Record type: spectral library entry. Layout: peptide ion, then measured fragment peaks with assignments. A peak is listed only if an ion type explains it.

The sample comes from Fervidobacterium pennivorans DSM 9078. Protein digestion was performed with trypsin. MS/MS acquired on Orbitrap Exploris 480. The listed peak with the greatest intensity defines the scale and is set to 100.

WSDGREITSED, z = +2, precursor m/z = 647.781
(134.045,20) [y(1)]
(159.092,100) [imm. W]
(245.077,36) [y(2)-H2O]
(263.087,13) [y(2)]
(827.363,10) [b(7)-NH3]
(844.397,13) [b(7)]
(906.411,20) [y(8)]
(928.424,11) [b(8)-NH3]
(945.438,13) [b(8)]
(1015.444,10) [b(9)-NH3]
(1021.443,21) [y(9)]
(1032.465,12) [b(9)]
(1108.478,51) [y(10)]
Reliability: 99%